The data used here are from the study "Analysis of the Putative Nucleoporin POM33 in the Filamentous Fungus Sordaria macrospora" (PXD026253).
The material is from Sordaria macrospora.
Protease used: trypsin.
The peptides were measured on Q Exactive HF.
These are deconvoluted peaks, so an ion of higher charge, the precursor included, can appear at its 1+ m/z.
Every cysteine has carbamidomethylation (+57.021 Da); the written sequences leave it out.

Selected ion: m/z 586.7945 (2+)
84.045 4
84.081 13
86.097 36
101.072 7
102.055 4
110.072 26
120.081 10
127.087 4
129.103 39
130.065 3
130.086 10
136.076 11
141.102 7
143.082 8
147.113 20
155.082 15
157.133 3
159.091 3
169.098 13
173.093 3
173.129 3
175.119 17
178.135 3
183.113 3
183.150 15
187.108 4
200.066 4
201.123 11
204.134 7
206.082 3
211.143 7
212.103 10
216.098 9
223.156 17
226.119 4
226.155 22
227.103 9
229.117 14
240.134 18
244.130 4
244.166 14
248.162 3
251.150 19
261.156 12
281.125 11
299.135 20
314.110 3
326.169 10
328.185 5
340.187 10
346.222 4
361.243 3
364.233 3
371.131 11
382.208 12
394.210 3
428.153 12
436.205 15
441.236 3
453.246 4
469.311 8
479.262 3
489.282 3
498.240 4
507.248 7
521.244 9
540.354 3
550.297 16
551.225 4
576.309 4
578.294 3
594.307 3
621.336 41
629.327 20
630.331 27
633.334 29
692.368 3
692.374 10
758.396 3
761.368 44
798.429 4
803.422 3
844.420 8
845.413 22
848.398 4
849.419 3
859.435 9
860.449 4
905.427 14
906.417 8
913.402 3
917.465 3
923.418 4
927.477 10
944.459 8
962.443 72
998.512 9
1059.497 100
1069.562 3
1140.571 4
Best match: LPGGSPLDSSS(fo)K, probability 0.70; or LPGGSPLDSS(fo)SK, probability 0.10; or LPGGSPLDS(fo)SSK, probability 0.10
Protein's organism: Sordaria macrospora; Precursor neutral mass: 1171.574 Da
Fragment assignments, assuming the first: {"Imm-K-NH3": 84.081, "Imm-L/I": 86.097, "y_1-H2O+": 129.103, "y_1-NH3+": 130.086, "y_1+": 147.113, "a_2+": 183.150, "b_2+": 211.143, "int(PGG)": 212.103, "y_2-H2O+": 244.130, "int(PGGS)": 299.135, "int(PLD)": 326.169, "b_5-H2O+": 394.210, "y_4+": 436.205, "y_11-H2O++": 521.244, "y_7+": 761.368, "y_8+": 848.398, "y_9+": 905.427, "y_10+": 962.443, "y_11+": 1059.497}